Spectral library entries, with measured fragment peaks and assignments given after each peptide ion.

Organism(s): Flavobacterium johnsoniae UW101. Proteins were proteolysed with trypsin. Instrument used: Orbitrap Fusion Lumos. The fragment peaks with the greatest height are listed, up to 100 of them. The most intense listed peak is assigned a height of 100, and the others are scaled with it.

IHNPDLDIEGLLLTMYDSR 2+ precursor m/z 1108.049
<pre>
(158.091 2) y1-NH3
(165.076 2)
(166.060 24)
(175.118 6) y1
(178.133 3)
(178.219 2)
(184.107 1) int. NP-CO
(195.075 2)
(207.087 3)
(207.159 2)
(212.102 6) int. NP
(213.086 6) int. PD
(223.154 11) a2
(224.114 1) int. HN-CO
(229.117 1) int. DL
(234.122 20)
(235.081 4)
(245.123 2) y2-NH3
(250.165 14)
(251.149 100) b2
(252.108 19) int. HN
(262.092 1)
(262.149 55) y2
(263.076 2)
(280.103 5)
(293.075 3)
(300.154 2) int. IEG
(310.102 2)
(326.169 4) int. PDL
(327.128 3) int. NPD
(337.376 2)
(344.143 2) int. DLD
(347.181 11) b3-H2O
(348.164 9) b3-NH3
(360.149 2) y3-NH3
(365.191 52) b3
(377.153 2)
(377.177 3) y3
(409.206 4)
(423.186 4)
(440.211 2) int. NPDL
(441.195 13) int. PDLD
(475.155 5)
(498.215 2)
(521.186 2)
(523.213 2) y4-NH3
(526.282 2)
(538.209 2)
(540.236 3) y4
(549.272 1) a5
(554.278 2) int. PDLDI
(555.237 6)
(577.268 4) b5
(588.237 1)
(641.344 3)
(668.321 2)
(671.278 5) y5
(683.318 2) int. PDLDIE
(703.264 5)
(740.340 2)
(754.428 2)
(755.300 1) y6-NH3
(772.323 12) y6
(805.378 6) b7
(825.430 2)
(853.423 2)
(885.407 12) y7
(966.506 2)
(980.485 1) y8-H2O
(998.491 13) y8
(1000.481 1)
(1042.999 2) y18-NH3++
(1047.508 2) b9
(1051.506 1) y18++
(1104.513 2) b10
(1111.569 5) y9
(1168.449 2)
(1168.592 32) y10
(1217.605 2) b11
(1279.618 3) y11-H2O
(1297.634 24) y11
(1330.679 2) b12
(1392.699 2) y12-H2O
(1410.716 32) y12
(1508.717 3) y13-NH3
(1525.741 17) y13
(1535.731 2)
(1574.734 1)
(1575.737 2)
(1638.822 13) y14
(1639.828 15) y14 13C
(1662.090 2)
(1753.846 4) y15
(1754.847 5) y15 13C
(1763.060 1)
(1832.897 2) y16-H2O
(1833.895 3) y16-NH3
(1850.898 35) y16
(1947.929 3) y17-NH3
(1964.936 8) y17
</pre>
Confidence in the match: very strong, 99%

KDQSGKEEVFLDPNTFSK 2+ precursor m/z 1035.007
<pre>
(184.107 2) int. PN-CO
(186.122 2) int. GK
(195.112 3)
(198.086 2) int. QS-H2O
(212.101 15) int. PN
(216.096 5) int. QS
(216.132 4) a2
(226.117 5) b2-H2O
(234.143 19) y2
(244.091 3) int. DQ
(244.128 5) b2
(259.091 2) int. EE
(261.155 2) int. FL
(269.123 2)
(273.154 3) int. SGK
(285.154 2)
(295.138 13) int. PNT-H2O
(313.149 20) int. PNT
(331.124 2) int. DQS
(331.159 2)
(337.148 3)
(354.175 4) b3-H2O
(355.158 4) b3-NH3
(358.158 4) int. EEV
(372.186 5) b3
(376.184 5) int. EVF
(381.211 20) y3
(383.202 3)
(384.185 4)
(410.164 6)
(414.210 3)
(416.191 2)
(428.176 3) int. DPNT
(432.222 4)
(441.206 3) b4-H2O
(442.205 4)
(459.217 5) b4
(460.217 6) int. PNTF
(464.248 4) y4-H2O
(482.257 16) y4
(495.217 3)
(498.227 3) b5-H2O
(500.195 3)
(513.226 5)
(516.240 4) b5
(519.253 3)
(529.235 3)
(533.263 3)
(547.247 6) int. PNTFS
(565.258 3)
(578.291 2) y5-H2O
(579.271 3) y5-NH3
(596.300 5) y5
(630.307 4)
(644.332 13) b6
(657.331 3)
(658.318 4)
(659.296 2)
(675.340 11) y6-H2O
(676.332 10) y6-NH3
(688.836 4) b12++
(693.352 100) y6
(731.351 2)
(755.364 11) b7-H2O
(773.373 5) b7
(791.366 2)
(808.380 10) y7
(861.429 3)
(873.389 2)
(874.415 3) a8
(884.398 2) b8-H2O
(902.415 12) b8
(918.448 3)
(921.461 6) y8
(940.363 2)
(970.542 2)
(973.487 5) a9
(983.469 5) b9-H2O
(1001.484 16) b9
(1005.484 3)
(1017.499 3)
(1019.510 3)
(1026.494 3) p-NH3++
(1028.503 2)
(1068.528 13) y9
(1116.514 4)
(1130.542 3) b10-H2O
(1148.550 9) b10
(1167.597 6) y10
(1230.593 2)
(1233.632 3) a11
(1248.565 2)
(1261.630 6) b11
(1262.638 6) b11 13C
(1296.638 4) y11
(1358.643 6) b12-H2O
(1359.643 7) b12-NH3
(1360.628 3)
(1376.660 25) b12
(1425.686 5) y12
</pre>
Confidence in the match: very strong, 99%

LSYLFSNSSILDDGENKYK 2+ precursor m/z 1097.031
<pre>
(173.128 6) a2
(178.219 8)
(183.112 5) b2-H2O
(183.147 3)
(187.070 4) int. GE
(191.811 4)
(201.122 14) b2
(223.107 10) int. SY-CO
(226.118 10)
(233.164 8) int. LF-CO
(243.144 12) int. NK
(244.091 5) int. EN
(246.179 4)
(249.158 19) int. YL-CO
(251.101 19) int. SY
(253.116 4)
(261.158 17) int. LF
(262.085 5)
(268.163 4)
(270.144 15) int. SSI-H2O
(277.154 19) int. YL
(280.619 4)
(285.158 5)
(288.155 5) int. SSI
(289.113 5) int. SNS
(297.191 6)
(301.153 5)
(310.175 15) y2
(319.106 7)
(319.164 10)
(325.186 6)
(325.482 4)
(330.180 6) int. LFS-H2O
(342.128 6)
(343.161 4)
(346.175 100) b3-H2O
(348.188 5) int. LFS
(349.149 7) int. FSN
(357.175 6)
(362.167 4)
(364.185 58) b3
(379.200 5)
(384.187 4)
(401.237 4) int. SSIL
(406.201 4)
(413.164 8)
(421.735 4)
(438.269 9) y3
(440.213 8)
(449.275 13) a4
(466.232 5)
(477.268 10) b4
(483.259 8)
(484.201 5)
(493.241 9)
(510.773 4)
(535.286 7) y4-NH3
(552.311 29) y4
(592.269 5)
(596.343 5) a5
(624.338 6) b5
(636.295 5)
(661.959 4)
(681.353 5) y5
(683.444 14)
(707.299 6)
(725.927 4)
(729.502 5)
(738.374 55) y6
(772.346 5)
(853.399 31) y7
(917.393 6)
(951.406 5) y8-NH3
(968.427 33) y8
(1017.510 12)
(1048.483 6)
(1064.486 6) y9-NH3
(1081.509 52) y9
(1094.589 6)
(1194.591 15) y10
(1225.362 4)
(1242.183 4)
(1242.868 4)
(1246.518 4)
(1281.621 19) y11
(1334.605 4)
(1339.682 6)
(1351.634 6) y12-NH3
(1368.658 23) y12
(1431.115 5)
(1449.666 4)
(1465.677 10) y13-NH3
(1482.695 11) y13
(1523.993 4)
(1552.696 10) y14-NH3
(1569.728 20) y14
(1571.707 10)
(1699.777 10) y15-NH3
(1716.793 17) y15
(1765.155 5)
</pre>
Confidence in the match: very strong, 99%

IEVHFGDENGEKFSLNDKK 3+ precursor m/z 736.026
<pre>
(166.060 12)
(201.122 7) int. SL
(209.138 17) int. VH-CO
(215.138 54) a2
(220.107 12)
(226.117 17)
(237.133 50) int. VH
(240.133 8) b4++
(243.133 100) b2
(244.128 13) y4-NH3++
(257.138 22) int. HF-CO
(257.196 9) y2-H2O
(258.180 7) y2-NH3
(275.206 84) y2
(285.133 31) int. HF
(320.122 8) int. FGD
(323.133 12)
(335.168 7)
(348.164 6) int. EVH-H2O
(358.170 12) int. NDK
(366.175 16) int. EVH
(384.201 16) int. VHF
(390.233 15) y3
(394.169 9)
(430.189 6) int. SLND
(451.264 30) a4
(457.180 12) int. HFGD
(479.258 38) b4
(504.274 19) y4
(513.241 5) int. EVHF
(556.247 10)
(577.257 9)
(586.223 10)
(598.330 13) a5
(616.622 6)
(617.357 14) y5
(622.294 33) y16+++
(626.325 18) b5
(640.329 8) y11++
(655.317 10) y17+++
(685.286 8)
(688.324 5)
(692.662 9)
(696.343 6) y12-NH3++
(700.260 7)
(704.388 51) y6
(704.850 12) y12++
(705.343 9)
(730.355 7) p-NH3+++
(762.371 5) y13++
(782.368 7) y14-NH3++
(790.874 32) y14++
(795.847 9)
(798.373 13) b7
(800.859 5)
(833.445 14) y7-H2O
(834.438 7)
(845.374 6)
(846.891 6)
(851.456 73) y7
(855.399 7) y15-H2O++
(855.898 17) y15-NH3++
(859.349 7)
(859.886 11)
(864.409 65) y15++
(868.886 6)
(877.362 10)
(886.325 18)
(923.935 9) y16-H2O++
(924.432 12) y16-NH3++
(927.416 13) b8
(932.937 42) y16++
(966.434 12) b17++
(979.549 27) y8
(982.474 9) y17++
(982.972 14) y17++ 13C
(985.394 10)
(1005.457 5)
(1006.421 8)
(1024.427 6) b9-NH3
(1025.433 6) b9-NH3 13C
(1030.481 5) b18++
(1041.451 11) b9
(1098.476 12) b10
(1134.496 6)
(1143.471 6)
(1165.610 12) y10
(1199.520 10) a11
(1210.496 13) b11-NH3
(1227.517 36) b11
(1244.549 8)
(1280.658 5)
(1306.541 12)
(1338.577 7) b12-NH3
(1408.692 5) y12
(1435.615 6)
(1453.612 18)
(1580.736 13) y14
(1590.665 9)
(1727.807 6) y15
</pre>
Confidence in the match: very strong, 99%

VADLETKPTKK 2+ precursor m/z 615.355
<pre>
(129.101 35) y1-H2O
(130.085 16) y1-NH3
(143.117 50) a2
(147.112 30) y1
(171.112 44) b2
(187.071 4) int. AD
(199.107 3) int. PT
(201.122 22) int. DL-CO
(212.139 3) int. TK-H2O
(214.154 2)
(215.138 3) int. LE-CO
(229.117 13) int. DL
(230.149 20) int. TK
(243.133 9) int. LE
(257.196 3) y2-H2O
(272.159 2)
(275.207 10) y2
(286.139 100) b3
(300.155 9) int. ADL
(309.191 3) int. TKP-H2O
(323.171 2)
(327.202 26) int. TKP
(341.181 3) int. ETK-H2O
(344.181 3) int. LET
(345.212 3)
(358.160 11) int. DLE
(359.191 3) int. ETK
(370.160 3)
(371.228 18) a4
(376.254 5) y3
(383.192 2)
(386.239 2)
(397.170 2)
(399.223 10) b4
(401.202 3)
(407.244 6) y7-H2O++
(411.186 2)
(415.181 3)
(416.249 4) y7++
(429.197 12) int. ADLE
(437.286 2)
(441.197 2)
(454.265 2)
(455.296 20) y4-H2O
(457.228 2)
(459.207 8) int. DLET
(463.786 7) y8-H2O++
(472.791 31) y8++
(473.306 86) y4
(482.260 2)
(483.244 2)
(500.270 5) a5
(510.254 2) b5-H2O
(512.234 5)
(521.299 10) y9-H2O++
(528.265 11) b5
(530.246 5)
(530.304 49) y9++
(547.812 2)
(551.310 3)
(556.344 9)
(556.818 12) y10-H2O++
(565.823 62) y10++
(569.291 2)
(570.815 2)
(574.354 2)
(583.391 4) y5-H2O
(587.302 2)
(597.346 2)
(597.844 2)
(601.402 23) y5
(606.352 19) p-H2O++
(611.302 6) b6-H2O
(629.312 6) b6
(667.375 4)
(684.438 8) y6-H2O
(685.385 9)
(702.449 71) y6
(703.394 2)
(739.396 3) b7-H2O
(757.407 4) b7
(795.470 3)
(798.470 5)
(813.480 19) y7-H2O
(816.481 3)
(831.491 78) y7
(854.459 2) b8
(913.496 8)
(926.564 3) y8-H2O
(931.507 4)
(944.574 34) y8
(955.507 2) b9
(984.532 5)
(1002.544 2)
(1041.591 7) y9-H2O
(1059.601 60) y9
(1083.601 7) b10
(1101.612 5)
(1112.627 3) y10-H2O
(1130.637 18) y10
</pre>
Confidence in the match: very strong, 99%